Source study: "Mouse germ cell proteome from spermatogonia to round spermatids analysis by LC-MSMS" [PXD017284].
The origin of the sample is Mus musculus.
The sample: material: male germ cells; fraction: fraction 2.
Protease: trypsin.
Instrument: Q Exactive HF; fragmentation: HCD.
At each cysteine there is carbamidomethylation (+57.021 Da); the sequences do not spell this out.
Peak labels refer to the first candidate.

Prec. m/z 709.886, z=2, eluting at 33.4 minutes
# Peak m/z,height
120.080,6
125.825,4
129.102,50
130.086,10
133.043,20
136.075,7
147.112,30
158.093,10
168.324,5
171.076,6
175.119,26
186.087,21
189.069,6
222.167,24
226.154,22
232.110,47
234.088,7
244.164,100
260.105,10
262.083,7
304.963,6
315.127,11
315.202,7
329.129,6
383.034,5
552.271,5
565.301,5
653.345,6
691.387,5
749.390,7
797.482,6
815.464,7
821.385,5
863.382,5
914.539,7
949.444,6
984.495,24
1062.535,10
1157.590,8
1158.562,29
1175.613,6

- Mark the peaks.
  y1 +K (147.112); y2 +P (244.164); y7 (797.482); b2 +NA (186.087); b3 +E (315.127); b8 (821.385); b9 +Q (949.444); b10 +L (1062.535); b11 +L (1175.613); y1-H2O (129.102); y1-NH3 (130.086); y2-H2O (226.154); b11-H2O (1157.590); a2 (158.093)

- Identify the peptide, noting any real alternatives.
    NAEVAHQAQLLPK (confidence 99%)

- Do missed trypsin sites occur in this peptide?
  No missed cleavages.

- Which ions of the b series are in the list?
  b2, b3, b8, b9, b10 and b11.

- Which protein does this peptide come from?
  WD repeat- and FYVE domain-containing protein 4 (Wdfy4, E9Q2M9), residues 1493 to 1505.

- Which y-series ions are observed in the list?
  y1, y2 and y7.